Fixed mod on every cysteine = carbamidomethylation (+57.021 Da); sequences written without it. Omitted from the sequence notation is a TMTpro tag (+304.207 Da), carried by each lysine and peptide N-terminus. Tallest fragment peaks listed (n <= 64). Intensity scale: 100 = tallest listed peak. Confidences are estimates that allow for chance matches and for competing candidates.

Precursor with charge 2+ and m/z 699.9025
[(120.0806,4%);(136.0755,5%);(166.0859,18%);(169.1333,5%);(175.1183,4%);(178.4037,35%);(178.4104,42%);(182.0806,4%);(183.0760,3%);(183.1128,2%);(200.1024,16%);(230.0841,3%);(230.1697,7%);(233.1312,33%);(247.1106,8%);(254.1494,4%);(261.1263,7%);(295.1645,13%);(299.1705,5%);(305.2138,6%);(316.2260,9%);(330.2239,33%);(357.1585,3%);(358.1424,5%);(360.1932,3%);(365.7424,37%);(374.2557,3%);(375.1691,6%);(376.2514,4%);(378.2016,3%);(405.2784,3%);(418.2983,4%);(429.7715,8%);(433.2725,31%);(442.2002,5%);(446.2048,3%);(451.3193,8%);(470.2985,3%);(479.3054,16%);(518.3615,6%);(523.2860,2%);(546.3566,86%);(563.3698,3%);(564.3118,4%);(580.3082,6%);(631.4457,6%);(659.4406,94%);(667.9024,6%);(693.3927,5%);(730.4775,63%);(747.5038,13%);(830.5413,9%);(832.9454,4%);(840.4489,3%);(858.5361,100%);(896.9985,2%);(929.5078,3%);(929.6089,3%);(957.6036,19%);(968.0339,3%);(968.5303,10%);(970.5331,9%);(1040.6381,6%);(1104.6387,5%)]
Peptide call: QLIAQVM[+15.9949]LY
Match probability: 0.99
Other possibilities: none close
Mods: oxidation on M7
Formula: C58[13C]7H108N12[15N]2O17S
Explained intensity: 63%
Bonds covered: 8 of 8
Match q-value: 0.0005
Source protein: Cytoplasmic dynein 1 heavy chain 1 (DYNC1H1, Q14204)
Taxon: Homo sapiens
Observed mass: 1397.790 Da
Assigned peaks: imm Y = 136.0755, y1 = 182.0806, int AQ = 200.1024, int M[+15.9949]L-CO = 233.1312, int VM[+15.9949] = 247.1106, int M[+15.9949]L = 261.1263, y2 = 295.1645, int AQV = 299.1705, cleaved tag = 305.2138, int VM[+15.9949]L = 360.1932, int QVM[+15.9949] = 375.1691, y3-CH4SO = 378.2016, a1 = 405.2784, b1 = 433.2725, y3 = 442.2002, int AQVM[+15.9949] = 446.2048, a2 = 518.3615, b2 = 546.3566, a3 = 631.4457, b3 = 659.4406, prec-CH4SO 2+ = 667.9024, b4 = 730.4775, a5 = 830.5413, b5 = 858.5361, a6 = 929.6089, b6 = 957.6036, b7-CH4SO = 1040.6381, b7 = 1104.6387

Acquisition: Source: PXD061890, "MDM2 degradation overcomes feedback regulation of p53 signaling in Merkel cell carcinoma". Species sampled: Homo sapiens. Protein digestion was performed with trypsin. These are HCD spectra acquired on Orbitrap Fusion Lumos.